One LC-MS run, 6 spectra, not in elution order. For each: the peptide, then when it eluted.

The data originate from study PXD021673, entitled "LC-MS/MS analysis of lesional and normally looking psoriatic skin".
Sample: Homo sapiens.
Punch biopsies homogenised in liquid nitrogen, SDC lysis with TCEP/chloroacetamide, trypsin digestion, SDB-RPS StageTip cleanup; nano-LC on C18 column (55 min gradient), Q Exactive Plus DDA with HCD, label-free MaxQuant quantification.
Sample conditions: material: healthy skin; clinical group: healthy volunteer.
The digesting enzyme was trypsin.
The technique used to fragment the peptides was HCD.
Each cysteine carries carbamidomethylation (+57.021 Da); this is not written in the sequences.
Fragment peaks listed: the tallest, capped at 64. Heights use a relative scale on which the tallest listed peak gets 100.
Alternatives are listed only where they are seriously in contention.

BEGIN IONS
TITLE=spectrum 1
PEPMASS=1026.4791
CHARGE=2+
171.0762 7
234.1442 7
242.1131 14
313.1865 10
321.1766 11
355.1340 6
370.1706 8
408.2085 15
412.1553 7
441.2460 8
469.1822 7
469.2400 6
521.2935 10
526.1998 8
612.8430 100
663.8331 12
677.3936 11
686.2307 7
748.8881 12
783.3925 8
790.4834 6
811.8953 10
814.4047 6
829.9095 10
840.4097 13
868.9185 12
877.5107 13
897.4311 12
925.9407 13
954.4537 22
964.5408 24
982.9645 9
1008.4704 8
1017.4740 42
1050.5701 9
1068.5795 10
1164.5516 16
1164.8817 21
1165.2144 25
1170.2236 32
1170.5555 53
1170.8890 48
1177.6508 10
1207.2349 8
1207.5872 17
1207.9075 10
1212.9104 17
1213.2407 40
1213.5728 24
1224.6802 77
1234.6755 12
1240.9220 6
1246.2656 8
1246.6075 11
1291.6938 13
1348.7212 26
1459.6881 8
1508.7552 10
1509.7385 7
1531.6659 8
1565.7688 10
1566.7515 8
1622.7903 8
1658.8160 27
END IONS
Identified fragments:
mz,ion
234.1442,y2 +SK
321.1766,y3 +S
408.2085,y4 +S
521.2935,y5 +I
677.3936,y6 +R
790.4834,y7 +L
877.5107,y8 +S
964.5408,y9 +S
1177.6508,y12 +GGV
1234.6755,y13 +G
1291.6938,y14 +G
1348.7212,y15 +G
1508.7552,y16 +C
1565.7688,y17 +G
783.3925,y17++
1622.7903,y18 +G
811.8953,y18++
840.4097,y19++ +G
868.9185,y20++ +G
897.4311,y21++ +G
925.9407,y22++ +G
954.4537,y23++ +G
982.9645,y24++ +G
1531.6659,b20
355.1340,b6-H2O
412.1553,b7-H2O
469.1822,b8-H2O
526.1998,b9-H2O
686.2307,b10-H2O
1017.4740,precursor-H2O++
Candidate: SGGGGGGGGCGGGGGVSSLRISSSK
Confidence: very high
Alternatives: nothing close
Retention time: 33.2 min

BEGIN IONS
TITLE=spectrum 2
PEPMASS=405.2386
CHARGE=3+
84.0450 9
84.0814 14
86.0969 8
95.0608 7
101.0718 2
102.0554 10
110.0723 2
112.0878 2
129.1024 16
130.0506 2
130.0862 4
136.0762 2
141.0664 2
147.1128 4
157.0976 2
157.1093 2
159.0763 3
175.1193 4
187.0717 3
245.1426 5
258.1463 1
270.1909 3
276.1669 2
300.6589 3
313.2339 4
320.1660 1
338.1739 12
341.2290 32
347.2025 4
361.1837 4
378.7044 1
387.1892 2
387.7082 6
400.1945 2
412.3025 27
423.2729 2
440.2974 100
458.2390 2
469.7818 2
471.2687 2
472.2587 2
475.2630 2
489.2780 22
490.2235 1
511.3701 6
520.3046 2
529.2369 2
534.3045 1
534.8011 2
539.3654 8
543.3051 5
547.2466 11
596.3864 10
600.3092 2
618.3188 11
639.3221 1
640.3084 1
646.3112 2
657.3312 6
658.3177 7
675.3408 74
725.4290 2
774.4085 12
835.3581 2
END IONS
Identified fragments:
mz,ion
147.1128,y1 +K
489.2780,y4 +GRE
245.1426,y4++
618.3188,y5 +E
675.3408,y6 +G
338.1739,y6++
774.4085,y7 +V
387.7082,y7++
270.1909,b2 +RI
341.2290,b3 +A
440.2974,b4 +V
539.3654,b5 +V
596.3864,b6 +G
725.4290,b7 +E
469.7818,b9++ +GR
534.3045,b10++ +E
129.1024,y1-H2O
130.0862,y1-NH3
258.1463,y2-H2O
471.2687,y4-H2O
600.3092,y5-H2O
300.6589,y5-H2O++
657.3312,y6-H2O
658.3177,y6-NH3
378.7044,y7-H2O++
423.2729,b4-NH3
313.2339,a3
412.3025,a4
511.3701,a5
157.0976,int(VG)
159.0763,int(GE-CO)
187.0717,int(GE)
400.1945,int(GEGR)
84.0450,imm E-H2O
84.0814,imm K-NH3
86.0969,imm L/I
102.0554,imm E
112.0878,imm R-NH3
Candidate: RIAVVGEGREK
Confidence: very high
Alternatives: nothing close
Retention time: 23.3 min

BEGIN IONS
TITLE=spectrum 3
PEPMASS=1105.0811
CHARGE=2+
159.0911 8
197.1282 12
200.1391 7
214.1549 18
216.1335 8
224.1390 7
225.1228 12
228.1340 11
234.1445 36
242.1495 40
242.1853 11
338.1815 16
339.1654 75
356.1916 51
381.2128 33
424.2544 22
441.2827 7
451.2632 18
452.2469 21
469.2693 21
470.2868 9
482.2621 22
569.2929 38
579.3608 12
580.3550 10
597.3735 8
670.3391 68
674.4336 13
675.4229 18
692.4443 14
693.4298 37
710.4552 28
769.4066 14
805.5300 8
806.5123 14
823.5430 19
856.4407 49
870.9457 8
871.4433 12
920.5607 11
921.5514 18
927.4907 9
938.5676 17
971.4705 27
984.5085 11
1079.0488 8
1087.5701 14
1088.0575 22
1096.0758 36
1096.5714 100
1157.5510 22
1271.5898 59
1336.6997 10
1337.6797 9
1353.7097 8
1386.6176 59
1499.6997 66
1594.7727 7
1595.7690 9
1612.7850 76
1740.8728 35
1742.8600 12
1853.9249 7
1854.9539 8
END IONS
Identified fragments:
mz,ion
234.1445,y2 +SK
381.2128,y3 +F
482.2621,y4 +T
569.2929,y5 +S
670.3391,y6 +T
769.4066,y7 +V
856.4407,y8 +S
971.4705,y9 +D
1157.5510,y10 +W
1271.5898,y11 +N
1386.6176,y12 +D
1499.6997,y13 +L
1612.7850,y14 +L
1740.8728,y15 +K
870.9457,y15++
927.4907,y16++ +L
984.5085,y17++ +N
242.1495,b2 +QL
356.1916,b3 +N
597.3735,b5 +LK
710.4552,b6 +L
823.5430,b7 +L
938.5676,b8 +D
1353.7097,b11 +NWD
216.1335,y2-H2O
1594.7727,y14-H2O
1595.7690,y14-NH3
224.1390,b2-H2O
225.1228,b2-NH3
338.1815,b3-H2O
339.1654,b3-NH3
451.2632,b4-H2O
452.2469,b4-NH3
579.3608,b5-H2O
692.4443,b6-H2O
693.4298,b6-NH3
805.5300,b7-H2O
806.5123,b7-NH3
920.5607,b8-H2O
921.5514,b8-NH3
1336.6997,b11-NH3
214.1549,a2
1096.0758,precursor-H2O++
1096.5714,precursor-NH3++
200.1391,int(LN-CO)
228.1340,int(LN)
242.1853,int(LK)
159.0911,imm W
871.4433,y15++ isotope
Candidate: QLNLKLLDNWDSVTSTFSK
Confidence: very high
Alternatives: nothing close
Retention time: 69.4 min

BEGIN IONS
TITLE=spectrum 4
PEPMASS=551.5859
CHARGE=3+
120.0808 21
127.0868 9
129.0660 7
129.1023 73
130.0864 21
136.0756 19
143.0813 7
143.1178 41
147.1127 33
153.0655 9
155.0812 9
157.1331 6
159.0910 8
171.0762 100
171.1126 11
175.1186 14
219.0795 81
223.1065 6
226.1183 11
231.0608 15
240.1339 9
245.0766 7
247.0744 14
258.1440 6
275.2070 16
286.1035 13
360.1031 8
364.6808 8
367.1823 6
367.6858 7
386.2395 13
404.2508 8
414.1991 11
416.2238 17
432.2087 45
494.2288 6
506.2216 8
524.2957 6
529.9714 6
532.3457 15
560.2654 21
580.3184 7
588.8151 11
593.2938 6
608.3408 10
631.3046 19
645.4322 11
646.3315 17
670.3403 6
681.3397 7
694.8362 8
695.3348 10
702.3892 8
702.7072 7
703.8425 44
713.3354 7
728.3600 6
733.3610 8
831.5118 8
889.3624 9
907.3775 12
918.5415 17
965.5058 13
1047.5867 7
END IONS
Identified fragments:
mz,ion
147.1127,y1 +K
275.2070,y2 +K
404.2508,y3 +E
532.3457,y4 +K
645.4322,y5 +I
831.5118,y6 +W
918.5415,y7 +S
1047.5867,y8 +E
524.2957,y8++
588.8151,y9++ +E
646.3315,y10++ +D
703.8425,y11++ +D
247.0744,b2 +DM
129.1023,y1-H2O
130.0864,y1-NH3
386.2395,y3-H2O
694.8362,y11-H2O++
695.3348,y11-NH3++
219.0795,a2
360.1031,int(DDE)
159.0910,imm W
Candidate: DMDDEESWIKEKK
Confidence: very high
Alternatives: nothing close
Retention time: 41.8 min

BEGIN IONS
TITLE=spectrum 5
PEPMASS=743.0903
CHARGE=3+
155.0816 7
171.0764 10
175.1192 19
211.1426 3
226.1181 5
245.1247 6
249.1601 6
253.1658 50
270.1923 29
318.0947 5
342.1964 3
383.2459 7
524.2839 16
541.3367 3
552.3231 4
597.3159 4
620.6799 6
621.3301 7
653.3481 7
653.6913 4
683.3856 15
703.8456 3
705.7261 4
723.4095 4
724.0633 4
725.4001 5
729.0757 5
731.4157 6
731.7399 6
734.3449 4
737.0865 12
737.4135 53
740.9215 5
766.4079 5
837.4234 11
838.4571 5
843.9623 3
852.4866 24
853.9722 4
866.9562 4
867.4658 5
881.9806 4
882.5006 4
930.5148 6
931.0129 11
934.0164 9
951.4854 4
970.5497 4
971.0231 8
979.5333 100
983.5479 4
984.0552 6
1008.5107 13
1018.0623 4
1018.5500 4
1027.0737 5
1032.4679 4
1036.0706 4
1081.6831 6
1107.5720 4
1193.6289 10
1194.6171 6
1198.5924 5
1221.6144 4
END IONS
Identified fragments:
mz,ion
175.1192,y1 +R
524.2839,y4 +YVS
766.4079,y6 +LE
951.4854,y8 +NA
1008.5107,y9 +G
1107.5720,y10 +V
1221.6144,y11 +N
838.4571,y15++
866.9562,y16++ +G
931.0129,y17++ +K
979.5333,y18++ +P
270.1923,b2 +LR
383.2459,b7++
731.4157,b14++
852.4866,b16++ +LE
934.0164,b17++ +Y
983.5479,b18++ +V
1027.0737,b19++ +S
245.1247,y2-NH3
971.0231,y18-NH3++
253.1658,b2-NH3
552.3231,b10-NH3++
843.9623,b16-NH3++
1018.0623,b19-H2O++
1018.5500,b19-NH3++
737.0865,precursor-H2O+++
737.4135,precursor-NH3+++
867.4658,y16++ isotope
984.0552,b18++ isotope
Candidate: LRPKGGRQINVGNALEYVSR
Confidence: high
Alternatives: nothing close
Retention time: 46.8 min

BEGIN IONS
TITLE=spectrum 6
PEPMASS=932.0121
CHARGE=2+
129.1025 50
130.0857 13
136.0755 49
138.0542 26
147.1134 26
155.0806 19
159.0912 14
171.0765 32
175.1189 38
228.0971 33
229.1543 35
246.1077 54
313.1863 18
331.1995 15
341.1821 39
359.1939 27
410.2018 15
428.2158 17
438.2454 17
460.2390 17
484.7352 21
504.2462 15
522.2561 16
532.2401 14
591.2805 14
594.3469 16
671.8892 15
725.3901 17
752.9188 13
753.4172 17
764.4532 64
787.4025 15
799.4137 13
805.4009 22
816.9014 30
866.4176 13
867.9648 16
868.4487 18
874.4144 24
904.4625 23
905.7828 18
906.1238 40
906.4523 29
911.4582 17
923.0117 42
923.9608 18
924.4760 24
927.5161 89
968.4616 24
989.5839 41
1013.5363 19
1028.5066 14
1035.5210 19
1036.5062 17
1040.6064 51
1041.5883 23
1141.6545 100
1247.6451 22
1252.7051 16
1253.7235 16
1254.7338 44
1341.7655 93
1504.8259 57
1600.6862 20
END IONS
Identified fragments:
mz,ion
147.1134,y1 +K
438.2454,y4 +GPH
594.3469,y5 +R
764.4532,y7 +GL
927.5161,y8 +Y
1040.6064,y9 +L
1141.6545,y10 +T
1254.7338,y11 +L
1341.7655,y12 +S
1504.8259,y13 +Y
752.9188,y13++
246.1077,b3 +SGT
359.1939,b4 +L
522.2561,b5 +Y
129.1025,y1-H2O
130.0857,y1-NH3
228.0971,b3-H2O
341.1821,b4-H2O
504.2462,b5-H2O
591.2805,b6-H2O
331.1995,a4
923.0117,precursor-H2O++
155.0806,int(GP)
136.0755,imm Y
753.4172,y13++ isotope
Candidate: SGTLYSLTLYGLRGPHK
Confidence: very high
Alternatives: nothing close
Retention time: 57.9 min